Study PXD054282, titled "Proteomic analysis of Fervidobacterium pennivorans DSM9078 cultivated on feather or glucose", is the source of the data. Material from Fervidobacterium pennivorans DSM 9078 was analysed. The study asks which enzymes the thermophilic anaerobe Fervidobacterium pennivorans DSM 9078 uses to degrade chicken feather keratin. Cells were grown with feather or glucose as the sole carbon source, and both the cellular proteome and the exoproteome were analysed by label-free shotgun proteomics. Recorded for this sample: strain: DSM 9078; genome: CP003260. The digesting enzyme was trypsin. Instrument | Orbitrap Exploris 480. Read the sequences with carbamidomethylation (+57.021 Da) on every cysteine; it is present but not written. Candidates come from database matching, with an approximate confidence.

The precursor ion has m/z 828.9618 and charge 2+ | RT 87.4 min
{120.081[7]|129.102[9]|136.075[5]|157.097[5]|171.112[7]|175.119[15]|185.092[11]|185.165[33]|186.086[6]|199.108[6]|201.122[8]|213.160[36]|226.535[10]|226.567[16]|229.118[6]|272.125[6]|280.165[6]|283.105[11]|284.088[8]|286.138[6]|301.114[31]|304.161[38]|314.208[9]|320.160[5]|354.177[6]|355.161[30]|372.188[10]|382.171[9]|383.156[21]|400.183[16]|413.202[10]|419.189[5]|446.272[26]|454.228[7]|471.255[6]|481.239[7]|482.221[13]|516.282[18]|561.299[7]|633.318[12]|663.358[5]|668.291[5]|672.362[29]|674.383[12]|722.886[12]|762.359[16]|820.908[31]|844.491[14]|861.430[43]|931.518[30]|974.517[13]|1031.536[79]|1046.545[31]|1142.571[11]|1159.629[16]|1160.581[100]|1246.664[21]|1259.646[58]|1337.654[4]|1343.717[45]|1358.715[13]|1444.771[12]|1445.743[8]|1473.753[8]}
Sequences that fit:
- IVTPSLDSGILDGITR - 99%
Mass error: -0.2 ppm
Bond coverage: 11 of 15
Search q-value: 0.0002
Protein match: Branched-chain amino acid aminotransferase/4-amino-4-deoxychorismate lyase (Ferpe_1077, H9UCD9)
Protein's organism: Fervidobacterium pennivorans
Neutral mass: 1655.909 Da
Residues the ladder does not order: I1-V2, G9-I10, G13-T15
Identified fragments:
- y1, 175.119
- a2, 185.165
- b2, 213.160
- internal TPS, 286.138
- b3, 314.208
- internal PSLD, 413.202
- y4, 446.272
- y5, 561.299
- y13-H2O++, 663.358
- y13++, 672.362
- y6, 674.383
- y14++, 722.886
- y8, 844.491
- y9, 931.518
- y10, 1046.545
- y11, 1159.629
- y12, 1246.664
- y13, 1343.717
- y14, 1444.771
Probable co-eluting peptide: QGDVVEGIVETIDER (2+, m/z 829.92): b2 186.086, b3 301.114, y2 304.161, b4 400.183, y3 419.189, y5 633.318, y6 762.359, y7 861.430, y8 974.517, y9 1031.536, y10 1160.581, y11 1259.646, y12 1358.715